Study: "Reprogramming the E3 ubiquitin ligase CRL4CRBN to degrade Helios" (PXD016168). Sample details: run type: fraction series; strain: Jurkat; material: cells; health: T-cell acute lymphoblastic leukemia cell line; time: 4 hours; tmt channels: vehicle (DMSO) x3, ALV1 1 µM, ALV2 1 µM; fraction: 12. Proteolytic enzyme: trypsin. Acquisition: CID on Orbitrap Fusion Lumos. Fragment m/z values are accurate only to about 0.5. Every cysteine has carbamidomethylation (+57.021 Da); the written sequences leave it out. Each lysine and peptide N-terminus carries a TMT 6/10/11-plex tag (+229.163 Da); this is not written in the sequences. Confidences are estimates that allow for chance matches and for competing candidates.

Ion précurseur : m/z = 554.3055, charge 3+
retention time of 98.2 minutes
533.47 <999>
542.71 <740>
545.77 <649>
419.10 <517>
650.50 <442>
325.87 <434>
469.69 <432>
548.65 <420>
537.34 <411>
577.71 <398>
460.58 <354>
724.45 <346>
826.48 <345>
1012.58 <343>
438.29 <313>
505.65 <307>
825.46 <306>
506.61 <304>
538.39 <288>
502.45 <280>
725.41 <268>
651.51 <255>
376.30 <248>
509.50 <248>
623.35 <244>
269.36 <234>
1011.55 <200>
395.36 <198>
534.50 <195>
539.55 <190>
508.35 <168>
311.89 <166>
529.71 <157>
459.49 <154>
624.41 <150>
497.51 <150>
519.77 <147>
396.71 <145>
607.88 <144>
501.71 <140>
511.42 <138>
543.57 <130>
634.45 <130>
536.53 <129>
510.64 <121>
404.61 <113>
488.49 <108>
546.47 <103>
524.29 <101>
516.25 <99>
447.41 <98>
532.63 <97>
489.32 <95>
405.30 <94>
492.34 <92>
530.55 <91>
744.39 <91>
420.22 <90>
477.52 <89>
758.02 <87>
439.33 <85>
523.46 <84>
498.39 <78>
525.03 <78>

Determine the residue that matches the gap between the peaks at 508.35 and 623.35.
It works out to 115.00, which fits aspartate (D) (residue mass 115.03).

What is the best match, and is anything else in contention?
AHVLWTTDIYGR (prob. 99%)

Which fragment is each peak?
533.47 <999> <none>
542.71 <740> <none>
545.77 <649> <none>
419.10 <517> <b5²⁺>
650.50 <442> <b4>
325.87 <434> <b4²⁺>
469.69 <432> <b6²⁺>
548.65 <420> <parent-H2O³⁺>
537.34 <411> <b3>
577.71 <398> <b8²⁺>
460.58 <354> <none>
724.45 <346> <y6>
826.48 <345> <none>
1012.58 <343> <none>
438.29 <313> <b2>
505.65 <307> <none>
825.46 <306> <y7>
506.61 <304> <none>
538.39 <288> <none>
502.45 <280> <none>
725.41 <268> <none>
651.51 <255> <none>
376.30 <248> <none>
509.50 <248> <none>
623.35 <244> <y5>
269.36 <234> <b3²⁺>
1011.55 <200> <y8>
395.36 <198> <y3>
534.50 <195> <none>
539.55 <190> <none>
508.35 <168> <y4>
311.89 <166> <none>
529.71 <157> <none>
459.49 <154> <none>
624.41 <150> <none>
497.51 <150> <none>
519.77 <147> <b7²⁺>
396.71 <145> <none>
607.88 <144> <none>
501.71 <140> <none>
511.42 <138> <none>
543.57 <130> <none>
634.45 <130> <none>
536.53 <129> <none>
510.64 <121> <none>
404.61 <113> <none>
488.49 <108> <none>
546.47 <103> <none>
524.29 <101> <none>
516.25 <99> <none>
447.41 <98> <none>
532.63 <97> <none>
489.32 <95> <none>
405.30 <94> <none>
492.34 <92> <none>
530.55 <91> <none>
744.39 <91> <b11²⁺>
420.22 <90> <none>
477.52 <89> <none>
758.02 <87> <none>
439.33 <85> <b2 isotope>
523.46 <84> <none>
498.39 <78> <none>
525.03 <78> <none>

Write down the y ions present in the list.
y3, y4, y5, y6, y7 and y8.

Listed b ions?
b2, b3, b4, b5, b6, b7, b8 and b11.

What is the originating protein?
Leucine-rich repeat-containing protein 14 (LRRC14, Q15048), residues 474 to 485.

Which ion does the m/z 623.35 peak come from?
m/z 623.35 is identified as y5, representing the last 5 residues (DIYGR), charge 1+.